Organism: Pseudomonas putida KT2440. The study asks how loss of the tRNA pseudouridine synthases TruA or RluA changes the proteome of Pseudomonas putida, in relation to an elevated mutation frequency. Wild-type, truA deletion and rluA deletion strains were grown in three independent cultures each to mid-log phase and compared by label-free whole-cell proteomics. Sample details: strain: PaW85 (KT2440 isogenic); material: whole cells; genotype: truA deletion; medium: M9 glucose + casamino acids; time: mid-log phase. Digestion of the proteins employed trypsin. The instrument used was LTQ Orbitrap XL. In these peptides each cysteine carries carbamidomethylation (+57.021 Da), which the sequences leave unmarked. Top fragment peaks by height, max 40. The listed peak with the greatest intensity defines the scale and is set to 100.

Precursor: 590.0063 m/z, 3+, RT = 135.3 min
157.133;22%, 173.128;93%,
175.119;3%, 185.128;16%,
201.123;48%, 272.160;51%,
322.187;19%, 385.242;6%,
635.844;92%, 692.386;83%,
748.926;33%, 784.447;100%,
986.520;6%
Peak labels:
* 175.12 = y1+
* 986.52 = y9+
* 635.84 = y12++
* 692.39 = y13++
* 748.93 = y14++
* 784.45 = y15++
* 201.12 = b2+
* 272.16 = b3+
* 385.24 = b4+
* 173.13 = a2+
* 157.13 = IA-CO internal
* 185.13 = IA internal
Matches:
* SIALIGARPELSVSQAR: strong
Modified residues: none
Molecular formula: C76H134N24O24
Calculated mass: 1767.0003 Da
Error: -1.8 ppm
Share of listed intensity explained: 97%
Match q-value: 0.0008
Protein match: Catabolite repressor-activator, DNA-binding transcriptional dual regulator (cra, Q88PQ6)
Protein positions: 181-197
Species: Pseudomonas putida
Order not shown by the fragments: S1-I2, G6-R8, P9-A16